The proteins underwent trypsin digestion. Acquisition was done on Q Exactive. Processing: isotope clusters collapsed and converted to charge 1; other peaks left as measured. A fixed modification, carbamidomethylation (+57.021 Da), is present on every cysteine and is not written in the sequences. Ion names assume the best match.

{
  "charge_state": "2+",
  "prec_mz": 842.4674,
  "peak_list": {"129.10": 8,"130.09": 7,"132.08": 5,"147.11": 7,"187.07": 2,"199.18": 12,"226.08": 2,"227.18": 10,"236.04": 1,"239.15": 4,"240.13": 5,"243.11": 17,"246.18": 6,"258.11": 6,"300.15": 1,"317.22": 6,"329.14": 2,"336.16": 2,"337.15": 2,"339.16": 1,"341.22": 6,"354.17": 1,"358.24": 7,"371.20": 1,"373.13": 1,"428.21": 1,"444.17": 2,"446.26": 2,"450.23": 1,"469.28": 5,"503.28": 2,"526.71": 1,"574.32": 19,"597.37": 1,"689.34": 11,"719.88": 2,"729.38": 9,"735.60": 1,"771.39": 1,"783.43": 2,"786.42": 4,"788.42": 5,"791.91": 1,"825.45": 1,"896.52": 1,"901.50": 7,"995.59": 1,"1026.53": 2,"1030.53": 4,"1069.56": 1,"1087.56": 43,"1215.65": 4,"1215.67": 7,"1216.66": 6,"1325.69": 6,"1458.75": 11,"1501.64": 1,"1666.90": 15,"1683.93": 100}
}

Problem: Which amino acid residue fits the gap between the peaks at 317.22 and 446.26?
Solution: The spacing comes out at 129.04. That corresponds to glutamate (E), residue mass 129.04.

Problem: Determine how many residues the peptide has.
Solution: It has 16 residues.

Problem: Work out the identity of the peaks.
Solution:
ion	m/z
y1 +K	147.11
y2 +V	246.18
y3 +A	317.22
y4 +E	446.26
y5 +G	503.28
y6 +A	574.32
y7 +D	689.34
y8 +V	788.42
y9 +L	901.50
y10 +E	1030.53
y11 +G	1087.56
y12 +K	1215.65
y14++ +NQ	729.38
b2 +LL	227.18
b3 +N	341.22
b4 +Q	469.28
b5 +K	597.37
b7 +GE	783.43
b8 +L	896.52
b9 +V	995.59
b14++	719.88
y1-H2O	129.10
y1-NH3	130.09
y8-NH3	771.39
y11-H2O	1069.56
a2	199.18
precursor	1683.93
int. GE	187.07
int. NQ	243.11
int. AGE	258.11
int. GEL	300.15
int. AGEA	329.14
int. NQK	371.20
int. DAGE	373.13
y12 isotope	1216.66

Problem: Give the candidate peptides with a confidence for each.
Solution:
#1 LLNQKGELVDAGEAVK | 99%

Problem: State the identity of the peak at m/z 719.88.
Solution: Identity of m/z 719.88: b14++ - the first 14 residues (LLNQKGELVDAGEA), charge 2+.

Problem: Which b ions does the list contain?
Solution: b2, b3, b4, b5, b7, b8, b9 and b14.

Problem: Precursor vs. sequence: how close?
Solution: Using the theoretical m/z of 842.4674, one obtains an error of 0.0 ppm.